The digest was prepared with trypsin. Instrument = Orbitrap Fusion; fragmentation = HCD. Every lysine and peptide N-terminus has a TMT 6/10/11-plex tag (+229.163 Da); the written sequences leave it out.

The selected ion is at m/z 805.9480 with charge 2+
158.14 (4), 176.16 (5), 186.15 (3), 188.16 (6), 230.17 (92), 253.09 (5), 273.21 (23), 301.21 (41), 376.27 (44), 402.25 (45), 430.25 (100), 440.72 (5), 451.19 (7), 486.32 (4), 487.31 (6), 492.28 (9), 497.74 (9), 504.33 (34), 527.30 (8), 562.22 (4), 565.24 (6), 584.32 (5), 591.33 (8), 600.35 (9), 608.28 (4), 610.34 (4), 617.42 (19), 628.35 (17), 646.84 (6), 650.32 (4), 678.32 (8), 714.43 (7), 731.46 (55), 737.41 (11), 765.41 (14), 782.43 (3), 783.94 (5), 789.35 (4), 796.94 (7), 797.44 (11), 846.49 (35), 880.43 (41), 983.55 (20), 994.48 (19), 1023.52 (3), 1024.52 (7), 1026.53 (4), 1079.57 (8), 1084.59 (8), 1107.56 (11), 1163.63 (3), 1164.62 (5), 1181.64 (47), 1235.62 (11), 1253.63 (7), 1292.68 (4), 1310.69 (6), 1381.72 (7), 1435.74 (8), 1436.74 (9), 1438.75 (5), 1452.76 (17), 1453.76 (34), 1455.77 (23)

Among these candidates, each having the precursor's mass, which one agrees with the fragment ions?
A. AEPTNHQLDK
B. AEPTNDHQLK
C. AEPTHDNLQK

The peptide is AEPTHDNLQK (C). Matched ions (b and y): 12 for A, 15 for B and 22 for C.

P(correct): 0.99
What each peak is: 230.17 cleaved tag, 253.09 int(HD), 273.21 a1, 301.21 b1, 376.27 y1, 402.25 a2, 430.25 b2, 440.72 b6^2, 451.19 int(PTHD), 486.32 y2-H2O, 487.31 y2-NH3, 492.28 y6^2, 497.74 b7^2, 504.33 y2, 527.30 b3, 565.24 int(PTHDN), 591.33 y8^2, 600.35 a4, 610.34 b4-H2O, 617.42 y3, 628.35 b4, 646.84 y9-H2O^2, 678.32 int(PTHDNL), 714.43 y4-NH3, 731.46 y4, 737.41 a5, 765.41 b5, 796.94 precursor-H2O^2, 797.44 precursor-NH3^2, 846.49 y5, 880.43 b6, 983.55 y6, 994.48 b7, 1079.57 a8, 1084.59 y7, 1107.56 b8, 1163.63 y8-H2O, 1164.62 y8-NH3, 1181.64 y8, 1235.62 b9, 1292.68 y9-H2O, 1310.69 y9